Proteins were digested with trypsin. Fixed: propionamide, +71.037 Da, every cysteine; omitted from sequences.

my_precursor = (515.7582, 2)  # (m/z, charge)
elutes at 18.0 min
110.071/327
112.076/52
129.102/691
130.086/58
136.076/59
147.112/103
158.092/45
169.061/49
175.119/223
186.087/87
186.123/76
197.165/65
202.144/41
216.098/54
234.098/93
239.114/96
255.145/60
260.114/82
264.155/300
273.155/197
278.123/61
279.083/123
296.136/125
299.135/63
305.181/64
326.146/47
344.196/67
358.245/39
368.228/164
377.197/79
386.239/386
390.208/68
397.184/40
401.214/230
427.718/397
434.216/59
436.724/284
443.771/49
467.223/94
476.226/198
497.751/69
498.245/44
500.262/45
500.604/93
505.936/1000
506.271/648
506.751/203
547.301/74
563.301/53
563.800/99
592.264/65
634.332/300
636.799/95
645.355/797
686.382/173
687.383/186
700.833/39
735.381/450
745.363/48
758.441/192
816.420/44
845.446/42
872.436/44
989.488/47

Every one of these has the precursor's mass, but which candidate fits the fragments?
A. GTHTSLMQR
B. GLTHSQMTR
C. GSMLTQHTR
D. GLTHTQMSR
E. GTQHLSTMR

Answer: A
Matched b and y ions per candidate: 9 for A, 1 for B, 1 for C, 1 for D and 3 for E.

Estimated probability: 0.99
Ions assigned:
mz,ion
175.119,y1
434.216,y3
547.301,y4
634.332,y5
735.381,y6
872.436,y7
436.724,y7 2+
296.136,b3
397.184,b4
158.092,y1-NH3
427.718,y7-H2O 2+
278.123,b3-H2O
506.751,p-H2O 2+
326.146,int HTS
110.071,imm. H
Likely also present: SGKLPSGVSAK (2+), giving y1 147.112, b3 273.155, y3 305.181, b4 386.239, y7 645.355, y8 758.441